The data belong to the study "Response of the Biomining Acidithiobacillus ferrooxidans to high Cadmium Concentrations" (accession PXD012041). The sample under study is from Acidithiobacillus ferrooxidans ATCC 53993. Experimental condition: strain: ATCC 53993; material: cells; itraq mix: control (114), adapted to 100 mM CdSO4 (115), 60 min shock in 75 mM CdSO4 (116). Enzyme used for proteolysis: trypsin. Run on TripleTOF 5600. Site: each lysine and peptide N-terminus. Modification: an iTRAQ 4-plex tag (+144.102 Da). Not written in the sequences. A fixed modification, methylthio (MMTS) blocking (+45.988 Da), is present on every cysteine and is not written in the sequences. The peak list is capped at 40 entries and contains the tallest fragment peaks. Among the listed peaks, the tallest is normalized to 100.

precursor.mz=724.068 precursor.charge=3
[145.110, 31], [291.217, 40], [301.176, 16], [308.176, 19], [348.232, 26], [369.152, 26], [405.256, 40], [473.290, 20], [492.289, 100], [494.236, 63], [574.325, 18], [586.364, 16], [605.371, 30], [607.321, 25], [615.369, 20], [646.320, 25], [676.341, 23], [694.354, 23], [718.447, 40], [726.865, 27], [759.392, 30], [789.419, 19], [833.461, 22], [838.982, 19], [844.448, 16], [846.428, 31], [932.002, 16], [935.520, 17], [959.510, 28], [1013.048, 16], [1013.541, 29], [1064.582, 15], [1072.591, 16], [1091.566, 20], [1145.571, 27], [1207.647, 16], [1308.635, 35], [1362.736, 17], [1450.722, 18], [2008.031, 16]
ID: YADLSLKEEDLISGGK, probability 0.99
Modifications: only the fixed ones
Calculated monoisotopic mass: 2169.1894 Da
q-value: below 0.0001
Protein match: Ribulose bisphosphate carboxylase (DN052_15030, A0A2W1KBX3)
Order not shown by the fragments: A2-D3, L6-K7, E8-D10
Peak annotations:
[145.110, 31] cleaved tag, [291.217, 40] y(1), [301.176, 16] ?, [308.176, 19] b(1), [348.232, 26] y(2), [369.152, 26] ?, [405.256, 40] y(3), [473.290, 20] ?, [492.289, 100] y(4), [494.236, 63] b(3), [574.325, 18] ?, [586.364, 16] ?, [605.371, 30] y(5), [607.321, 25] b(4), [615.369, 20] ?, [646.320, 25] ?, [676.341, 23] b(5)-H2O, [694.354, 23] b(5), [718.447, 40] y(6), [726.865, 27] b(10)(2+), [759.392, 30] ?, [789.419, 19] b(6)-H2O, [833.461, 22] ?, [838.982, 19] y(13)(2+), [844.448, 16] ?, [846.428, 31] ?, [932.002, 16] y(15)(2+), [935.520, 17] ?, [959.510, 28] ?, [1013.048, 16] ?, [1013.541, 29] ?, [1064.582, 15] ?, [1072.591, 16] ?, [1091.566, 20] y(9), [1145.571, 27] ?, [1207.647, 16] ?, [1308.635, 35] ?, [1362.736, 17] ?, [1450.722, 18] ?, [2008.031, 16] ?